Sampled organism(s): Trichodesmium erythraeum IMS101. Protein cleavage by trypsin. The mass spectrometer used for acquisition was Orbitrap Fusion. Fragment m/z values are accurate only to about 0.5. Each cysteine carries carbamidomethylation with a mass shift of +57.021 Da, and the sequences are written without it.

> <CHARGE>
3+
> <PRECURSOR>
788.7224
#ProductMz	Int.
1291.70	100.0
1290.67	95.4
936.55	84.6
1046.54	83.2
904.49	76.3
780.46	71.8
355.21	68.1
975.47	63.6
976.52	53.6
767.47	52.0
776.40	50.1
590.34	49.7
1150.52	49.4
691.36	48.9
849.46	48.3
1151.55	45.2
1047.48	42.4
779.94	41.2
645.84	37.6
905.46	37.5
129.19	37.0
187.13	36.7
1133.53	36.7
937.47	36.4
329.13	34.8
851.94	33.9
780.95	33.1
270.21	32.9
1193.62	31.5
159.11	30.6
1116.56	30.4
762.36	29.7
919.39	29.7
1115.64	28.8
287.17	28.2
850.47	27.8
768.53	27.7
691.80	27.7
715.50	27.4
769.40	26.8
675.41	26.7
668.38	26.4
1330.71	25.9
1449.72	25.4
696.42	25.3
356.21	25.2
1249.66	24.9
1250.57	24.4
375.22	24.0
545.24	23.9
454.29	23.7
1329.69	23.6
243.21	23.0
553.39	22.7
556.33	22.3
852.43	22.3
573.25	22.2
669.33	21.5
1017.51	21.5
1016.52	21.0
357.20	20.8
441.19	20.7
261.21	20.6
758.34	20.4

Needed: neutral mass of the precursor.
Subtract 1.00728 from the m/z and multiply the result by 3: 2363.145 Da.

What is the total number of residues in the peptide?
A total of 23 residues.

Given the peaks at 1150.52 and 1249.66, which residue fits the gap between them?
The peaks are 99.14 apart, matching valine (V) with residue mass 99.07.

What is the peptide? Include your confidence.
VSTSASEPEKVVDVSSATNTNKN (near certain)

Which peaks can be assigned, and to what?
- 159.11: a2
- 187.13: b2
- 243.21: y2-H2O
- 261.21: y2
- 270.21: b3-H2O
- 375.22: y3 or b4
- 573.25: y5-NH3
- 590.34: y5
- 691.36: y6
- 758.34: b15²⁺
- 762.36: y7
- 849.46: y8
- 850.47: y8+i
- 851.94: y16²⁺
- 919.39: y9-NH3
- 936.55: y9
- 937.47: y9+i
- 1016.52: b10
- 1017.51: y10-H2O
- 1115.64: b11
- 1116.56: b22²⁺
- 1133.53: y22²⁺ or y11-NH3
- 1150.52: y11
- 1151.55: y11+i
- 1249.66: y12
- 1250.57: y12+i
- 1329.69: b13
- 1330.71: y13-H2O